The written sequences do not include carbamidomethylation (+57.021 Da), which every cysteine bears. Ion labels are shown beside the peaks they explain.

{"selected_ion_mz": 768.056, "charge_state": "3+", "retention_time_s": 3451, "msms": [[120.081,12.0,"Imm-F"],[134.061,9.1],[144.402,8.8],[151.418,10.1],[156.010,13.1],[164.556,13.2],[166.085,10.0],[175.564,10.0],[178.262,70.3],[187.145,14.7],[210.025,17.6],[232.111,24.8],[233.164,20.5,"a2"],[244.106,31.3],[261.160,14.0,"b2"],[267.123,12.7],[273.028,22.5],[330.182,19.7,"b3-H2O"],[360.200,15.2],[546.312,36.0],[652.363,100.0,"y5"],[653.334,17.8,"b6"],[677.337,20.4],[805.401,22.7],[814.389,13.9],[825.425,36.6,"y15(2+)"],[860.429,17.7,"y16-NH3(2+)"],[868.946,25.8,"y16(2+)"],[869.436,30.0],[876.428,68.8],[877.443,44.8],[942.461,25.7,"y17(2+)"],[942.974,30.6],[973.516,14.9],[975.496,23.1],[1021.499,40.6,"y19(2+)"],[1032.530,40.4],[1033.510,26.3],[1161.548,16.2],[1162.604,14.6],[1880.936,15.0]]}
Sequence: LFSAFSGSSDPDNLIVHSRPR
Confidence: highly likely, 90%
PTMs: none
Molecular formula: C101H156N30O32
Bond coverage: 5 of 20
Protein's organism: Mus musculus
Order not fixed by the main ion series: L1-F2, S3-A4, G7-V16, H17-R21
Looks chimeric with: GWEEGVAQMSVGQR, 2+, precursor 767.36. Ions: b2 244.106, y3 360.200, y6 677.337, y7 805.401, y10 1032.530

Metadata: Sample: Mus musculus. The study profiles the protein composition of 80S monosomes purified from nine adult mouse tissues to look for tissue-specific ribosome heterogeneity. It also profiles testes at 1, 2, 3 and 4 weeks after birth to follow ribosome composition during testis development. Conditions of this sample: material: testis; time: adult; extract: 80S ribosome (monosome) proteins. Protease used: trypsin. Spectra were recorded on Orbitrap Fusion Lumos using HCD fragmentation.